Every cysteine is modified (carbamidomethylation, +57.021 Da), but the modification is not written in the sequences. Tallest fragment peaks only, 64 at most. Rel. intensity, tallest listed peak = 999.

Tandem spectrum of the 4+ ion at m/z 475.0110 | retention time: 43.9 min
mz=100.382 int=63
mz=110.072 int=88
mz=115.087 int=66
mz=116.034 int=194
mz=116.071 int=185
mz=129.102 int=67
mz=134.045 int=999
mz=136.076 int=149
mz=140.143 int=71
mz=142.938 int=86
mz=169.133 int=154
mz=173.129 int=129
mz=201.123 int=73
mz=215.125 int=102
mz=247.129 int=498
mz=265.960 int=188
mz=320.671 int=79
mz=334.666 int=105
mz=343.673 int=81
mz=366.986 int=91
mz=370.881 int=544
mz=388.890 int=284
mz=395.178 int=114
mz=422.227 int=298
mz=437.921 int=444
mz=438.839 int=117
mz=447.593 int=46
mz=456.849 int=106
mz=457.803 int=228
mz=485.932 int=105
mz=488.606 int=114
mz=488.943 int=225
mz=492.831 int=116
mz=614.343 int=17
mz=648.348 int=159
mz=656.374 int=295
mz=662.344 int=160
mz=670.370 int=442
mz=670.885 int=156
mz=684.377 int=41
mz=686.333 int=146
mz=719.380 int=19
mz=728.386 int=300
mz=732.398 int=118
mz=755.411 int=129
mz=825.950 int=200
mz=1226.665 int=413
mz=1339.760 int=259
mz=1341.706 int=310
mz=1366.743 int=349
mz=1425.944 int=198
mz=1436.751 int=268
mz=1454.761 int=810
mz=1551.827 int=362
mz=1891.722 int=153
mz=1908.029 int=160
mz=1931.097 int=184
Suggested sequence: ARGHYTIGKEIIDPVLD (secure, 99%)
Molecular formula: C85H137N23O26
Mass error: +2.3 ppm
Intensity explained: 45%
Bonds covered: 8 of 16
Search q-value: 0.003
Protein match: Tubulin alpha-4A chain (TUBA4A, P68366)
Taxon: Homo sapiens
Precursor neutral mass: 1896.015 Da
Fragment assignments:
134.05 y(1)
1454.76 b(13)
247.13 y(2)
670.37 b(12)^2
1226.67 b(11)
1551.83 b(14)
422.23 b(4)
1436.75 b(13)-H2O
1339.76 b(12)
825.95 b(15)^2
116.03 y(1)-H2O
136.08 imm Y
686.33 b(6)
334.67 b(6)-H2O^2
110.07 imm H
343.67 b(6)^2
719.38 b(13)-NH3^2

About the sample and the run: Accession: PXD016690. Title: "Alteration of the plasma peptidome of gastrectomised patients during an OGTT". Material from Homo sapiens was analysed. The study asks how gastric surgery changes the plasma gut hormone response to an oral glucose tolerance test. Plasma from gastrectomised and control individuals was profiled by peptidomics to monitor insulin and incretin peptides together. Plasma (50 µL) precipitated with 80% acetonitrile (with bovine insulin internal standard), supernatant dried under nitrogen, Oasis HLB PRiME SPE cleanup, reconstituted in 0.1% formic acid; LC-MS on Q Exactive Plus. Experimental condition: material: blood plasma; extract: acetonitrile precipitation and HLB solid-phase extraction (peptides). Enzyme: none (no digestion step).